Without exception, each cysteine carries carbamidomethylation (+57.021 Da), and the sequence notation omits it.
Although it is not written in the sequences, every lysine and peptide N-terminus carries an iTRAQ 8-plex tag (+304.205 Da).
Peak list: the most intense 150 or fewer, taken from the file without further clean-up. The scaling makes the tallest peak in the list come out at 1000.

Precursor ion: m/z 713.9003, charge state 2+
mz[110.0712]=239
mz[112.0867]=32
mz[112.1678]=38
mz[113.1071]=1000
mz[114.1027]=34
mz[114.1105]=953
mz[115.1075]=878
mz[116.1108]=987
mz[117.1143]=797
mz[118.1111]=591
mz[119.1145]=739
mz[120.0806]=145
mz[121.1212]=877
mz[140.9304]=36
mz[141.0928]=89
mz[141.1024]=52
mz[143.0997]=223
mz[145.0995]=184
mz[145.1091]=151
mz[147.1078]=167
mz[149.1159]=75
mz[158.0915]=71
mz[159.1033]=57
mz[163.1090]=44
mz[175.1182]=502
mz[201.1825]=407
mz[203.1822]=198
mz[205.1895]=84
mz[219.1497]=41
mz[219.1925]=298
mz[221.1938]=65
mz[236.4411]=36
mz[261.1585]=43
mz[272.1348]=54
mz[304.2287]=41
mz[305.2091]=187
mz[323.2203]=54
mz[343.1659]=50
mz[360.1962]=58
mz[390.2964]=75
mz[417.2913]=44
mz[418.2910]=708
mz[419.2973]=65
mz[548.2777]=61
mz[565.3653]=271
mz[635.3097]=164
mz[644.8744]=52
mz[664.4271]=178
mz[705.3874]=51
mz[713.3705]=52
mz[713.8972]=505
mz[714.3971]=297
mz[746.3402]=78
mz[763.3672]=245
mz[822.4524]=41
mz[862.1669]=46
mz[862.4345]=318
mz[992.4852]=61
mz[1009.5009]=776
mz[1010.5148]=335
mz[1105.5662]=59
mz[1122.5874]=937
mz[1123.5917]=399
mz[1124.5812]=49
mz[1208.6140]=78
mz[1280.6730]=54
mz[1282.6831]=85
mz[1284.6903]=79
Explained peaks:
ion	m/z
y1 +R	175.1182
y3 +AN	360.1962
y5 +TS	548.2777
y6 +S	635.3097
y7 +Q	763.3672
y8 +V	862.4345
y9 +F	1009.5009
b1 +L	418.2910
b2 +F	565.3653
b3 +V	664.4271
y1-NH3	158.0915
y2-NH3	272.1348
y3-NH3	343.1659
y7-NH3	746.3402
y9-NH3	992.4852
a1	390.2964
prec-NH3^2	705.3874
prec^2	713.8972
immonium R-NH3	112.0867
whole tag	305.2091
reporter ion	113.1071
reporter ion	114.1027
reporter ion	114.1105
reporter ion	115.1075
reporter ion	116.1108
reporter ion	117.1143
reporter ion	118.1111
reporter ion	119.1145
reporter ion	121.1212
b1 isotope	419.2973
prec^2 isotope	714.3971
Best hit: LFVQSTSANR, probability 0.99
Chemical formula: C55[13C]7H103N18[15N]O19
Error: -1.6 ppm
Matched intensity: 70%
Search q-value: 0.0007
Measured neutral mass: 1425.786 Da

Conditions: The sample analysed here came from Prorocentrum donghaiense. Recorded for this sample: material: cells; medium: K medium in filtered seawater (30 psu); itraq mix: 19, 22, 25 and 28 °C, two biological replicates each. The digestion used trypsin. Acquisition details: instrument Q Exactive, fragmentation HCD.